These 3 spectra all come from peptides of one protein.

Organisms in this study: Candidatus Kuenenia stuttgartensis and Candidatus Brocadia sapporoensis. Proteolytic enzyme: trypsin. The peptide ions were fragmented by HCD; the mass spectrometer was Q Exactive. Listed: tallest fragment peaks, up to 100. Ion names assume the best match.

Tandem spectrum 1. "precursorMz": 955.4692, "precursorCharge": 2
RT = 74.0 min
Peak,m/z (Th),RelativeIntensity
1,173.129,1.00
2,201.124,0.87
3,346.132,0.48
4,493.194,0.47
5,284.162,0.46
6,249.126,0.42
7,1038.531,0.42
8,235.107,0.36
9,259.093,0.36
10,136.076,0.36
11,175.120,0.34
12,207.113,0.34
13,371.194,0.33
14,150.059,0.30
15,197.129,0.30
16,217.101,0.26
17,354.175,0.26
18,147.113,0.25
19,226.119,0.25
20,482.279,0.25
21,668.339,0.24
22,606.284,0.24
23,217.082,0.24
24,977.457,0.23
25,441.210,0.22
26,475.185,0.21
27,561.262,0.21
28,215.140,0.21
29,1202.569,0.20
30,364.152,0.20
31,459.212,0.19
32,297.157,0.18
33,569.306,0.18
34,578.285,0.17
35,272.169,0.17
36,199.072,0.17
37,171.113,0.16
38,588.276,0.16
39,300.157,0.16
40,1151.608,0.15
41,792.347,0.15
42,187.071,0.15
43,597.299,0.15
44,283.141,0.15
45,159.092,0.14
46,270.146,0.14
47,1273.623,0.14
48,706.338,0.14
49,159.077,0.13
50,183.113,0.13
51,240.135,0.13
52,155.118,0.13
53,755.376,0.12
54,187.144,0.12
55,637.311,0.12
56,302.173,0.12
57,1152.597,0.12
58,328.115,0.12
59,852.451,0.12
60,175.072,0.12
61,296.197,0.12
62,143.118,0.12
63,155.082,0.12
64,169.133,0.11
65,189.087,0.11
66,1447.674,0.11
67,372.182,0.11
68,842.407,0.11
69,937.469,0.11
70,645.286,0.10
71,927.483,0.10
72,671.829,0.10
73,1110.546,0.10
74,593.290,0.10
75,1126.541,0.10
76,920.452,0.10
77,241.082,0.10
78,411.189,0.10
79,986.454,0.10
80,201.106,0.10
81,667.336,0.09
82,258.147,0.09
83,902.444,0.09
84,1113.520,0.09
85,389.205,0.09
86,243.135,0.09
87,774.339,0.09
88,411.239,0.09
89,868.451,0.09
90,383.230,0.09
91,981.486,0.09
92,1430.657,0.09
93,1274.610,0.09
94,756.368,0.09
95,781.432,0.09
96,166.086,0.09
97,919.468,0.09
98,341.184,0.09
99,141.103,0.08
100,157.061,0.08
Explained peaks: 150.059 y1 +M; 249.126 y2 +V; 637.311 y6; 235.107 b2 +FS; 364.152 b3 +E; 493.194 b4 +E; 606.284 b5 +L; 792.347 b7 +GE; 920.452 b8 +K; 977.457 b9 +G; 1202.569 b11 +PQ; 1273.623 b12 +A; 1447.674 b14 +SS; 217.101 b2-H2O; 475.185 b4-H2O; 588.276 b5-H2O; 645.286 b6-H2O; 774.339 b7-H2O; 671.829 b13-H2O^2+; 1430.657 b14-NH3; 207.113 a2; 578.285 a5; 283.141 internal GPQ; 284.162 internal SLT-H2O; 297.157 internal PQA; 300.157 internal ELG; 302.173 internal SLT; 389.205 internal SSLT; 411.239 internal KGPQ; 459.212 internal SEEL
Shortlist:
* FSEELGEKGPQASSLTVM | near certain, 99%

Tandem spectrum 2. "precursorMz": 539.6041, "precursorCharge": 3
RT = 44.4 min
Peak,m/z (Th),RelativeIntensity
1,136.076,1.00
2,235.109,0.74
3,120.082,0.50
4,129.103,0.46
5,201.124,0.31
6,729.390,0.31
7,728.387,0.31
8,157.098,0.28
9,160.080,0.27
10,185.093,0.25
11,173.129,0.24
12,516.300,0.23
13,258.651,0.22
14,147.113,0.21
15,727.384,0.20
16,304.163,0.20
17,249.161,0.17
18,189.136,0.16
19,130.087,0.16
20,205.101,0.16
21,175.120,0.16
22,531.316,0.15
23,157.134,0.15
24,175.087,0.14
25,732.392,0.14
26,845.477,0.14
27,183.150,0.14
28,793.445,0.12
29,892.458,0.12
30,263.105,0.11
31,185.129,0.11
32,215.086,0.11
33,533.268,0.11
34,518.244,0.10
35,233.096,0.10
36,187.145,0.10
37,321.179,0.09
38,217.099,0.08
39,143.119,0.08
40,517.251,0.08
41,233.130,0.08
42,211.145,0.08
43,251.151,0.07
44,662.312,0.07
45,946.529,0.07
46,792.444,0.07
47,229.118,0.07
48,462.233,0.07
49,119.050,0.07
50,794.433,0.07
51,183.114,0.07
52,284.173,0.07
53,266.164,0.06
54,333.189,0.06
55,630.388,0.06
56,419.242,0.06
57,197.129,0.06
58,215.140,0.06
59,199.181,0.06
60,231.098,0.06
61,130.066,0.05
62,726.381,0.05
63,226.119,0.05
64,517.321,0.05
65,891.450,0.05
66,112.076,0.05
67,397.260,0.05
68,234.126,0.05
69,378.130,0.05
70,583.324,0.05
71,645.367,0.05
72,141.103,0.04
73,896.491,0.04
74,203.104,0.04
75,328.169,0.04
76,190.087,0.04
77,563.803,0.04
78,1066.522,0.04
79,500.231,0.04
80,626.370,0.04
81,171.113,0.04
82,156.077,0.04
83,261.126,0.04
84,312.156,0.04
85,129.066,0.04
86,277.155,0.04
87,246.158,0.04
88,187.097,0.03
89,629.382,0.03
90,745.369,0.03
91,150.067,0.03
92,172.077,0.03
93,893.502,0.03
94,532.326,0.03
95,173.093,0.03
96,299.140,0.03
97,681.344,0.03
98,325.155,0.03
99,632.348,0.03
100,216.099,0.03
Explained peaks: 147.113 y1 +K; 284.173 y2 +H; 397.260 y3 +I; 583.324 y5 +AD; 896.491 y8 +ANK; 563.803 y10^2+ +TE; 263.105 b2 +DF; 378.130 b3 +D; 129.103 y1-H2O; 130.087 y1-NH3; 266.164 y2-H2O; 235.109 a2; 120.082 imm. F
Shortlist:
* DFDLTEANKADIHK | near certain, 99%

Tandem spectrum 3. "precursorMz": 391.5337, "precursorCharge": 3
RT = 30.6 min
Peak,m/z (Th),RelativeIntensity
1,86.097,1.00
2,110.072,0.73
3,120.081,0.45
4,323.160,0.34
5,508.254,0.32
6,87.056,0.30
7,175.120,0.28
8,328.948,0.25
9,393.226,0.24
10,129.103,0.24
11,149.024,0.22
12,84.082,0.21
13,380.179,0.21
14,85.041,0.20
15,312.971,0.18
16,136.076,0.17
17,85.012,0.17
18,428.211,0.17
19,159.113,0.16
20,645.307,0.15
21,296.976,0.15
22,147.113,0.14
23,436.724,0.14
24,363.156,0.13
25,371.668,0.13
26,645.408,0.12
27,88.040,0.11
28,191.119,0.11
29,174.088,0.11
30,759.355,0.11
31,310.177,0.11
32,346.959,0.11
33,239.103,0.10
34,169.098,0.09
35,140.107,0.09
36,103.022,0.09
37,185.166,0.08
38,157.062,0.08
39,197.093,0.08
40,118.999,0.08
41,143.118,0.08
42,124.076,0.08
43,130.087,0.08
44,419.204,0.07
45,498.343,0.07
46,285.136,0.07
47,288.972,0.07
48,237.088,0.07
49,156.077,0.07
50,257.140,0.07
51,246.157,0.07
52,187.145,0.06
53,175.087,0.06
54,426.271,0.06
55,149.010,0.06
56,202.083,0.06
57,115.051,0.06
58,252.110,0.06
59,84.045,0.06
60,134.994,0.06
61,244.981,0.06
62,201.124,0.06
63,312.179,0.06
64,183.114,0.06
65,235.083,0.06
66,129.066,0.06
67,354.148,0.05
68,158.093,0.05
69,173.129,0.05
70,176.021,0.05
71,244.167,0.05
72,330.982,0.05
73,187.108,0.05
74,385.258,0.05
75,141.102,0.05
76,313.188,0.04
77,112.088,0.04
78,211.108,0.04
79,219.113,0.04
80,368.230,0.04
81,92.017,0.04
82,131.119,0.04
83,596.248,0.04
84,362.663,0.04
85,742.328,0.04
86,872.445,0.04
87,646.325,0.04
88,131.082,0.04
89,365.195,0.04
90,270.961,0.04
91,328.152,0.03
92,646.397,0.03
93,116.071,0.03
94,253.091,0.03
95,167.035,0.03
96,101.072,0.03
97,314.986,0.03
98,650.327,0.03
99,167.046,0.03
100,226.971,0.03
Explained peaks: 175.120 y1 +R; 246.157 y2 +A; 393.226 y3 +F; 508.254 y4 +D; 645.307 y5 +H; 323.160 y5^2+; 759.355 y6 +N; 380.179 y6^2+; 872.445 y7 +L; 436.724 y7^2+; 202.083 b2 +NS; 158.093 y1-NH3; 742.328 y6-NH3; 371.668 y6-NH3^2+; 428.211 y7-NH3^2+; 87.056 a1; 174.088 a2; 159.113 internal SV-CO; 169.098 internal SV-H2O; 187.108 internal SV; 191.119 internal FA-CO; 219.113 internal FA; 252.110 internal NH; 365.195 internal LNH; 86.097 imm. L/I; 88.040 imm. D; 110.072 imm. H; 112.088 imm. R-NH3; 120.081 imm. F
Shortlist:
* NSVLNHDFAR | near certain, 99%

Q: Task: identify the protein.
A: CSD domain-containing protein (KsCSTR_08300, Q1PZB4, Kuenenia stuttgartiensis).

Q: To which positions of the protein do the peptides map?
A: DFDLTEANKADIHK (11-24), NSVLNHDFAR (141-150), FSEELGEKGPQASSLTVM (159-176).

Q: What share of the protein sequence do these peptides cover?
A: 24% coverage, from 42 of 176 residues.